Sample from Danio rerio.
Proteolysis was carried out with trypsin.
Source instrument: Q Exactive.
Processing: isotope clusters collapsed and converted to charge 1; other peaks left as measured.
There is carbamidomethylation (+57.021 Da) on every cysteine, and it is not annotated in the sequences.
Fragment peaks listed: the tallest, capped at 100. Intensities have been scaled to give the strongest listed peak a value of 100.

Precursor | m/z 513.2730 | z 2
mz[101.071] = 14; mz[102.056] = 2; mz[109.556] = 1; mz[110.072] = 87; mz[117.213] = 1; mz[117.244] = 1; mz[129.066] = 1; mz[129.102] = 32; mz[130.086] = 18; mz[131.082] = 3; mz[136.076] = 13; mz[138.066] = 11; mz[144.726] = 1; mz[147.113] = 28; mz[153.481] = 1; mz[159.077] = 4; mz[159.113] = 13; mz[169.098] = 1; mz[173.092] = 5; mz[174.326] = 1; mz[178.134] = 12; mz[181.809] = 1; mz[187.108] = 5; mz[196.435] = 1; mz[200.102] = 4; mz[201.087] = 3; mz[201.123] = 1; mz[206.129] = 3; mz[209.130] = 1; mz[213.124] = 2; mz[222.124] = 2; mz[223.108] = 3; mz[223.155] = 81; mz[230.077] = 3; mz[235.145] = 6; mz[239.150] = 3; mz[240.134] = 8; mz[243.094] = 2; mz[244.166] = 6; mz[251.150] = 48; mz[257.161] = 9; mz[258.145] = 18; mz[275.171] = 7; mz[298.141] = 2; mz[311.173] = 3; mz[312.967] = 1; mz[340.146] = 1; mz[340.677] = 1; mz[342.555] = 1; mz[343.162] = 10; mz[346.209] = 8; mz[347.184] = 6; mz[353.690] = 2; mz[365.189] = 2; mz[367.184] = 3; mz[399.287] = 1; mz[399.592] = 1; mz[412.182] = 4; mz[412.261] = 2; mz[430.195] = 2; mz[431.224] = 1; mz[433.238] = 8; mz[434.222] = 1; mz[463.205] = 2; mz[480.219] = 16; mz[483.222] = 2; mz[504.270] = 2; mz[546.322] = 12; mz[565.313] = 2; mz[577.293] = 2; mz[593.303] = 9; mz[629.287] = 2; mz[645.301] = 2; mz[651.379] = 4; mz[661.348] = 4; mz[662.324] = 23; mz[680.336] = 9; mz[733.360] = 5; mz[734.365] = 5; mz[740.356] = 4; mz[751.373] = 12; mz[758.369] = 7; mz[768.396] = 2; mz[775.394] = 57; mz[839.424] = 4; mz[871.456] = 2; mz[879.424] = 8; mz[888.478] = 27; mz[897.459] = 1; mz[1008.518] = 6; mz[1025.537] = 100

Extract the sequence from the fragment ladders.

With m/z 513.2730 and charge 2+, the precursor has a neutral mass of 1024.531 Da.

In the y series, reading runs from the C-terminus and begins at water plus a proton (19.018):
y1 147.113: +128.095 = K
y2 275.171: +128.058 = Q
y3 346.209: +71.038 = A
y4 433.238: +87.029 = S
y5 546.322: +113.084 = L/I
y6 661.348: +115.026 = D
y7 775.394: +114.046 = N
y8 888.478: +113.084 = L/I
End of the y ladder to MH+: 137.06 = H

b ions read from the N-terminal end; the starting point is a proton (1.007):
b2 251.150: +250.143 = a gap consistent with H + L/I
b3 365.189: +114.039 = N
b4 480.219: +115.030 = D
b5 593.303: +113.084 = L/I
b6 680.336: +87.033 = S
b7 751.373: +71.037 = A
b8 879.424: +128.051 = Q
End of the b ladder to MH+ - H2O: 128.10 = K

HINDLSAQK matches; calculated mass 1024.530 Da. The mass differences alone cannot distinguish L from I.

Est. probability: 0.99
Explained peaks:
- imm(Q), 101.071
- imm(H), 110.072
- y1-H2O, 129.102
- y1-NH3, 130.086
- internal-SA-CO, 131.082
- y1, 147.113
- internal-SA, 159.077
- internal-AQ, 200.102
- internal-LS, 201.123
- a2, 223.155
- internal-ND, 230.077
- b2, 251.150
- y2-H2O, 257.161
- y2-NH3, 258.145
- y2, 275.171
- internal-IND, 343.162
- y3, 346.209
- b3-H2O, 347.184
- b3, 365.189
- b7-H2O²⁺, 367.184
- internal-NDLS, 430.195
- y4, 433.238
- b4, 480.219
- precursor-H2O²⁺, 504.270
- y5, 546.322
- a5, 565.313
- b5, 593.303
- y6, 661.348
- b6-H2O, 662.324
- b6, 680.336
- b7-H2O, 733.360
- b7, 751.373
- y7-NH3, 758.369
- y7, 775.394
- y8-NH3, 871.456
- b8, 879.424
- y8, 888.478
- precursor, 1025.537